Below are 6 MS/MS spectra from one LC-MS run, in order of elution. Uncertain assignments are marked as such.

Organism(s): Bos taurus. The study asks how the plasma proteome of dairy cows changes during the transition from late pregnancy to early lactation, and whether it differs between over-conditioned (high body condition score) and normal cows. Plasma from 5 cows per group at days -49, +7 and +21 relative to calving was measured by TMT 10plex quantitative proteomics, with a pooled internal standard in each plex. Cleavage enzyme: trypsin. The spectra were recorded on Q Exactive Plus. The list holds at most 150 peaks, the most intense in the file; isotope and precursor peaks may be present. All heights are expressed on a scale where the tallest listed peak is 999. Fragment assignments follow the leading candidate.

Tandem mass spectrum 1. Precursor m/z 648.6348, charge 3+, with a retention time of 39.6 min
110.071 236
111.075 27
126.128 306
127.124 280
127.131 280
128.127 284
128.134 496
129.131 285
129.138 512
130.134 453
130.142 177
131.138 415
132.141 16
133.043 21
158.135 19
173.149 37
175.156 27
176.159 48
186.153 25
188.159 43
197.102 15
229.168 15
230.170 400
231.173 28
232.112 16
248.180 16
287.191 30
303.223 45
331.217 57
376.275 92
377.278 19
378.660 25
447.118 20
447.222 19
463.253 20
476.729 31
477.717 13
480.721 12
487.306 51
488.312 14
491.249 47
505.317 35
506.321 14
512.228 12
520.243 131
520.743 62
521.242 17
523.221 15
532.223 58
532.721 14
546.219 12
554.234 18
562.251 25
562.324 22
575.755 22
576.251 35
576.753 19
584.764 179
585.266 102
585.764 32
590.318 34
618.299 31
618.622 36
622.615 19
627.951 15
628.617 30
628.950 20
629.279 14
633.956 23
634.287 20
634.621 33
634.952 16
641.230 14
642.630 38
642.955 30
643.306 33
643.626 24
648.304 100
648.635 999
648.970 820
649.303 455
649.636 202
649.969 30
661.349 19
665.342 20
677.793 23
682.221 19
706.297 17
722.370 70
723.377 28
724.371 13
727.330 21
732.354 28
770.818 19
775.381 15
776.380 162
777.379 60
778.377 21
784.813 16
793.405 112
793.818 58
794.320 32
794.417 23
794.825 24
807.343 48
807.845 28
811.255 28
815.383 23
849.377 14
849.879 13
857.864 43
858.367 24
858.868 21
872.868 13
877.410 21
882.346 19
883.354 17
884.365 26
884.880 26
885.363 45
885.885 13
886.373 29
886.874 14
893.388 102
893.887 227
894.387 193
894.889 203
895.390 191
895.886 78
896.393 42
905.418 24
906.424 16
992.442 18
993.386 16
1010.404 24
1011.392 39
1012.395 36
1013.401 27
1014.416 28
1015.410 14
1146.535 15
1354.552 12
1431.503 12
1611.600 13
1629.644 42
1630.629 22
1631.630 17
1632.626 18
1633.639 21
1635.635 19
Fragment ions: -
Top hit: unidentified

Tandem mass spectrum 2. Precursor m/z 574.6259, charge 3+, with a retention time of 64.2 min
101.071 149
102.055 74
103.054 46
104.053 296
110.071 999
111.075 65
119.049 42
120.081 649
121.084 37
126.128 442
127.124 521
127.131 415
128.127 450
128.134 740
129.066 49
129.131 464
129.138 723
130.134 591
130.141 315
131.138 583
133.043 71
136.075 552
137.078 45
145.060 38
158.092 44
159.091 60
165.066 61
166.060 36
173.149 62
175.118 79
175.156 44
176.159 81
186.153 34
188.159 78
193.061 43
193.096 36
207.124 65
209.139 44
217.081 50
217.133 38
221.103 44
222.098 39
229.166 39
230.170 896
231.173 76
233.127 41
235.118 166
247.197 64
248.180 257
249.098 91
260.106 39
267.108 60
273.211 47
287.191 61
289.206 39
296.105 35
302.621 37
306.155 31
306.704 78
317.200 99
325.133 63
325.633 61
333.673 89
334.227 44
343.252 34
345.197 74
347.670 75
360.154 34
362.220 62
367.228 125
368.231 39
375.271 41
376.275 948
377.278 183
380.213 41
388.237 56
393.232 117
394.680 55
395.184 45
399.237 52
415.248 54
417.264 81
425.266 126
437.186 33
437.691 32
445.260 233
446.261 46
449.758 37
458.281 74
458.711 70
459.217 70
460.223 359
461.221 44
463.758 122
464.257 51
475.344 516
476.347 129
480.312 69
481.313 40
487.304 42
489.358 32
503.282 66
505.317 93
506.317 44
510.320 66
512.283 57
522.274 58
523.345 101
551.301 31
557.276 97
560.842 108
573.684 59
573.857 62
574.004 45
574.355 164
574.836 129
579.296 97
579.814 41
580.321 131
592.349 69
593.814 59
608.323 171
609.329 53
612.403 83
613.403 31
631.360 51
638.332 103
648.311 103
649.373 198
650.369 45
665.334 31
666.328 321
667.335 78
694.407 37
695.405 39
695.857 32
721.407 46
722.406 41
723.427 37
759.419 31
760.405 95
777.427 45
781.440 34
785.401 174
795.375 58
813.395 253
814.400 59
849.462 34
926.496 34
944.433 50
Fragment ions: 376.275 y(1)+ | 505.317 y(2)+ | 592.349 y(3)+ | 649.373 y(4)+ | 777.427 y(5)+ | 393.232 b(1)+ | 522.274 b(2)+ | 579.296 b(3)+ | 666.328 b(4)+ | 813.395 b(5)+ | 944.433 b(6)+ | 487.304 y(2)-H2O+ | 631.360 y(4)-H2O+ | 759.419 y(5)-H2O+ | 760.405 y(5)-NH3+ | 380.213 y(5)-H2O++ | 648.311 b(4)-H2O+ | 551.301 a(3)+ | 638.332 a(4)+ | 785.401 a(5)+ | 101.071 Q immonium | 102.055 E immonium | 104.053 M immonium | 120.081 F immonium | 136.075 Y immonium | 230.170 intact tag | 126.128 reporter ion | 127.124 reporter ion | 127.131 reporter ion | 128.127 reporter ion | 128.134 reporter ion | 129.131 reporter ion | 129.138 reporter ion | 130.134 reporter ion | 130.141 reporter ion | 131.138 reporter ion | 121.084 F immonium M+1 | 137.078 Y immonium M+1 | 231.173 intact tag M+1 | 377.278 y(1)+ M+1 | 506.317 y(2)+ M+1 | 667.335 b(4)+ M+1 | 814.400 b(5)+ M+1
Top hit: (tmt)-YEGSFMQGSEK(tmt) as its M+1 isotope
Reliability: secure, 99%
Alternative assignments: none close

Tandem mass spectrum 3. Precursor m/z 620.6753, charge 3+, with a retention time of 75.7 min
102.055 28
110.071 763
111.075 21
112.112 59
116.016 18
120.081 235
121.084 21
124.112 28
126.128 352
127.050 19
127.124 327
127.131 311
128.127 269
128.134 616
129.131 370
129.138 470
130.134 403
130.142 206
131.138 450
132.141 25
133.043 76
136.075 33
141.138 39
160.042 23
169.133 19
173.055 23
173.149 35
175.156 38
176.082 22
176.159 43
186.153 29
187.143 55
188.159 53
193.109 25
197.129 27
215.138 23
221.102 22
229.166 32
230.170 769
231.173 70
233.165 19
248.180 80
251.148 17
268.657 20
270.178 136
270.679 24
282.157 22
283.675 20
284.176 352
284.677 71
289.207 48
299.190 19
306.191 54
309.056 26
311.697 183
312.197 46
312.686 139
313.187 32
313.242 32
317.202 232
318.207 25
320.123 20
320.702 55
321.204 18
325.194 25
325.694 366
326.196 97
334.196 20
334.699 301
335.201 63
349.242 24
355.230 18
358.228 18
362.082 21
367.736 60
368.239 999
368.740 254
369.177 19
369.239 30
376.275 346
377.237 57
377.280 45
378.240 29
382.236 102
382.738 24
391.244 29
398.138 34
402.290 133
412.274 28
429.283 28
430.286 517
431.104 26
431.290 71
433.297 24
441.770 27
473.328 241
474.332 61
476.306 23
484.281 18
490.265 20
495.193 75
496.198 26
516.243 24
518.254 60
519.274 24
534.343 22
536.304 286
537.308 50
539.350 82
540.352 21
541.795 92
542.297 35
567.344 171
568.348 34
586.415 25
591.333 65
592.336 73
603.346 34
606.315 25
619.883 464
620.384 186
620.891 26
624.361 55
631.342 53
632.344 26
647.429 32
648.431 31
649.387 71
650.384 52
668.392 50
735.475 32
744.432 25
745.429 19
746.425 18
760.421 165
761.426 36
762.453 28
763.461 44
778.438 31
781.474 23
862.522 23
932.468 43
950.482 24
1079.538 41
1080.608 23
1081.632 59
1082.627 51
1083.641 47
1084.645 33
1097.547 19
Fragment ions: -
Top hit: unknown

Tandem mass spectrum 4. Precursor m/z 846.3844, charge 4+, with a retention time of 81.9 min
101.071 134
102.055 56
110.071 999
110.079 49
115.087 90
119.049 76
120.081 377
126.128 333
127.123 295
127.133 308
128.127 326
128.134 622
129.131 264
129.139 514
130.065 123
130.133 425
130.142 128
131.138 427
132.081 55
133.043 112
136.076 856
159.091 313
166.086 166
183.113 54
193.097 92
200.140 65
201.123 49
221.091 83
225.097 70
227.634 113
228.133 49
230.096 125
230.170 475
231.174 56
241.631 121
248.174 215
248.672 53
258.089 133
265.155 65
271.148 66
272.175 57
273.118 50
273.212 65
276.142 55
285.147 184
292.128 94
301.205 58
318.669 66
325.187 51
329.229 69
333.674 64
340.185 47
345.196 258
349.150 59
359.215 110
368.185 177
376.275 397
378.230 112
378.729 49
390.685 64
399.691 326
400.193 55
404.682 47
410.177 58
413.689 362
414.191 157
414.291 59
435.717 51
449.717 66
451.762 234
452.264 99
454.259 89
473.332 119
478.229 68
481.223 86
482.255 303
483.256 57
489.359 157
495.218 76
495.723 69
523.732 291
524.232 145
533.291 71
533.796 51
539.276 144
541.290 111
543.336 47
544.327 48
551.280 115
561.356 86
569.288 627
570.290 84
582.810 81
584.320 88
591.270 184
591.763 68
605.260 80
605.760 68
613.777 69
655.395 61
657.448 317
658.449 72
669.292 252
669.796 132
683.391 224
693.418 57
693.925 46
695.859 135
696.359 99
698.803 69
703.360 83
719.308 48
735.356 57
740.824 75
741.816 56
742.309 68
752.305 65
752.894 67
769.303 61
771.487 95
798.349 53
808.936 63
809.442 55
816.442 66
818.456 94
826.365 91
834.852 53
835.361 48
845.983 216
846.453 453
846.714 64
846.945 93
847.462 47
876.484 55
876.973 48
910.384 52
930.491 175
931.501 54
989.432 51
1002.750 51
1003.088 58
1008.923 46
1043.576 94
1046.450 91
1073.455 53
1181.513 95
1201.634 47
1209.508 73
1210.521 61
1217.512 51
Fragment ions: 166.086 y(1)+ | 265.155 y(2)+ | 378.230 y(3)+ | 345.196 b(1)+ | 482.255 b(2)+ | 241.631 b(2)++ | 569.288 b(3)+ | 285.147 b(3)++ | 333.674 b(4)++ | 826.365 b(5)+ | 413.689 b(5)++ | 989.432 b(6)+ | 495.218 b(6)++ | 1046.450 b(7)+ | 523.732 b(7)++ | 1209.508 b(8)+ | 605.260 b(8)++ | 669.292 b(9)++ | 1181.513 b(17)++ | 551.280 b(3)-H2O+ | 276.142 b(3)-H2O++ | 404.682 b(5)-H2O++ | 454.259 a(2)+ | 541.290 a(3)+ | 183.113 internal-LS-H2O | 193.097 internal-YG-CO | 200.140 internal-NL-CO | 201.123 internal-LS | 221.091 internal-YG | 225.097 internal-HS | 228.133 internal-NL | 230.096 internal-PC(cam)-CO | 258.089 internal-PC(cam) | 273.118 internal-SAN | 292.128 internal-YQ | 349.150 internal-GYQ | 410.177 internal-HSAN | 101.071 Q immonium | 102.055 E immonium | 110.071 H immonium | 120.081 F immonium | 133.043 C(cam) immonium | 136.076 Y immonium | 159.091 W immonium | 230.170 intact tag | 126.128 reporter ion | 127.123 reporter ion | 127.133 reporter ion | 128.127 reporter ion | 128.134 reporter ion | 129.131 reporter ion | 129.139 reporter ion | 130.133 reporter ion | 130.142 reporter ion | 131.138 reporter ion | 231.174 intact tag M+1 | 414.191 b(5)++ M+1 | 483.256 b(2)+ M+1 | 495.723 b(6)++ M+1 | 524.232 b(7)++ M+1 | 570.290 b(3)+ M+1 | 605.760 b(8)++ M+1 | 669.796 b(9)++ M+1 | 1210.521 b(8)+ M+1
Top hit: (tmt)-DHSPC(cam)YGYQWLSEEHQDAYHSANLVF
Reliability: probable, 90%
Alternative assignments: none close

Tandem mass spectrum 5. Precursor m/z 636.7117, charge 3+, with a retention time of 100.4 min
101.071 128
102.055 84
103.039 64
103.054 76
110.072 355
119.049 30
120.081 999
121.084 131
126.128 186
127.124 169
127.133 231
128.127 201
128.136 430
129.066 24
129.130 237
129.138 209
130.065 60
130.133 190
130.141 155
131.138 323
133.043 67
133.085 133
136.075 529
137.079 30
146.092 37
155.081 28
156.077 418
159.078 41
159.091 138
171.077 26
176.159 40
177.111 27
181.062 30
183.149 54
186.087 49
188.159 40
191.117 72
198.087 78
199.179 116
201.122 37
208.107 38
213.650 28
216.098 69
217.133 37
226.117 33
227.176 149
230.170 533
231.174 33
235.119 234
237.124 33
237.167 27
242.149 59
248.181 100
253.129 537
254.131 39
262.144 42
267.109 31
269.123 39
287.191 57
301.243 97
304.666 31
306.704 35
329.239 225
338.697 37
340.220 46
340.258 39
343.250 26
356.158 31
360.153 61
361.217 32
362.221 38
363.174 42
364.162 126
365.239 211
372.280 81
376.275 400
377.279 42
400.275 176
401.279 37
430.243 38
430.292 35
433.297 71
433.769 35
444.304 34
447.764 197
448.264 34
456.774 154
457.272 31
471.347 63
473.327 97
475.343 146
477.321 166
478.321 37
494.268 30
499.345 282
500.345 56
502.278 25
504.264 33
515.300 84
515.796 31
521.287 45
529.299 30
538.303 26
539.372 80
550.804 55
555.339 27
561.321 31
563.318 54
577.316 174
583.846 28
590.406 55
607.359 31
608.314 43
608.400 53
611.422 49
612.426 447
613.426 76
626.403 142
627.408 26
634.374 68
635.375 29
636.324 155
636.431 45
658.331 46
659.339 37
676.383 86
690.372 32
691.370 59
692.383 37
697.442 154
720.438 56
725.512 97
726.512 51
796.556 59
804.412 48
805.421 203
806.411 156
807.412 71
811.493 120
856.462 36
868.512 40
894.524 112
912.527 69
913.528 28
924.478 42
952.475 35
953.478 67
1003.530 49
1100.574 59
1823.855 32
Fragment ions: 156.077 y(1)+ | 253.129 y(2)+ | 494.268 y(4)+ | 607.359 y(5)+ | 720.438 y(6)+ | 329.239 b(1)+ | 539.372 b(3)+ | 626.403 b(4)+ | 697.442 b(5)+ | 811.493 b(6)+ | 912.527 b(7)+ | 235.119 y(2)-H2O+ | 363.174 y(3)-H2O+ | 364.162 y(3)-NH3+ | 676.383 y(12)-H2O++ | 608.400 b(4)-H2O+ | 894.524 b(7)-H2O+ | 301.243 a(1)+ | 340.258 internal-LLL | 101.071 Q immonium | 110.072 H immonium | 136.075 Y immonium | 230.170 intact tag | 126.128 reporter ion | 127.124 reporter ion | 127.133 reporter ion | 128.127 reporter ion | 128.136 reporter ion | 129.130 reporter ion | 129.138 reporter ion | 130.133 reporter ion | 130.141 reporter ion | 131.138 reporter ion | 137.079 Y immonium M+1 | 231.174 intact tag M+1 | 254.131 y(2)+ M+1 | 627.408 b(4)+ M+1 | 913.528 b(7)+ M+1
Top hit: (tmt)-VPLSANTYLLLIQPH
Reliability: secure, 99%
Alternative assignments: none close

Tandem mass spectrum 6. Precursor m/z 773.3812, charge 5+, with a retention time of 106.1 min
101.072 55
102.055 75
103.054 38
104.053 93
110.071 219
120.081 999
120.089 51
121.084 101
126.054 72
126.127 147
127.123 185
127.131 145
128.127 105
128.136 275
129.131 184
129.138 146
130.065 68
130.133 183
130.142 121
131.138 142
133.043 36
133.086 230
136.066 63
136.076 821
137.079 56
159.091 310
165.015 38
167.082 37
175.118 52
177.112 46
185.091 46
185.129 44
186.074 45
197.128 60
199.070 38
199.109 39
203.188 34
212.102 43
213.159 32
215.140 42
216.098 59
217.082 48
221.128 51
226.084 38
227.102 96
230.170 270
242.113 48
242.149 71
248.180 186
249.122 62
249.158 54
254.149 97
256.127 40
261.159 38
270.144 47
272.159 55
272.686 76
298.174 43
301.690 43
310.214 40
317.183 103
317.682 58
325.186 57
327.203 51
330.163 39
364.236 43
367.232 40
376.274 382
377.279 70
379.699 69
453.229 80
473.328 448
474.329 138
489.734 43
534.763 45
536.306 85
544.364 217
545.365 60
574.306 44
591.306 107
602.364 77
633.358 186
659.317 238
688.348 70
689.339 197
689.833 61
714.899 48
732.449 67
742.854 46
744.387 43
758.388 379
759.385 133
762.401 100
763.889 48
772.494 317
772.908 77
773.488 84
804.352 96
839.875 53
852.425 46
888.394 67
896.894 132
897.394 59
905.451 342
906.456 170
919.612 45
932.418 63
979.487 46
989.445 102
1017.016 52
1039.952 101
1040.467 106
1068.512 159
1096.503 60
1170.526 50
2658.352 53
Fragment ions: 376.274 y(1)+ | 536.306 y(2)+ | 633.358 y(3)+ | 317.183 y(3)++ | 762.401 y(4)+ | 689.339 y(9)++ | 804.352 y(11)++ | 839.875 y(12)++ | 896.894 y(13)++ | 932.418 y(14)++ | 989.445 y(15)++ | 1039.952 y(16)++ | 1096.503 y(17)++ | 659.317 b(4)+ | 758.388 b(5)+ | 905.451 b(6)+ | 1068.512 b(7)+ | 744.387 y(4)-H2O+ | 888.394 y(13)-NH3++ | 185.129 internal-LA | 197.128 internal-LT-H2O | 199.070 internal-DT-H2O | 199.109 internal-EP-CO | 215.140 internal-LT | 216.098 internal-TN | 217.082 internal-DT | 221.128 internal-TF-CO | 227.102 internal-EP | 242.149 internal-LAG | 249.122 internal-TF | 254.149 internal-GLT-H2O | 261.159 internal-FL | 272.159 internal-GLT | 102.055 E immonium | 120.081 F immonium | 133.043 C(cam) immonium | 136.076 Y immonium | 230.170 intact tag | 126.127 reporter ion | 127.123 reporter ion | 127.131 reporter ion | 128.127 reporter ion | 128.136 reporter ion | 129.131 reporter ion | 129.138 reporter ion | 130.133 reporter ion | 130.142 reporter ion | 131.138 reporter ion | 121.084 F immonium M+1 | 137.079 Y immonium M+1 | 317.682 y(3)++ M+1 | 377.279 y(1)+ M+1 | 759.385 b(5)+ M+1 | 897.394 y(13)++ M+1 | 906.456 b(6)+ M+1
Top hit: (tmt)-DNAEVFYLAGLTFLTNANADDTRENDEPC(cam)K(tmt) as its M+1 isotope
Reliability: secure, 99%
Alternative assignments: none close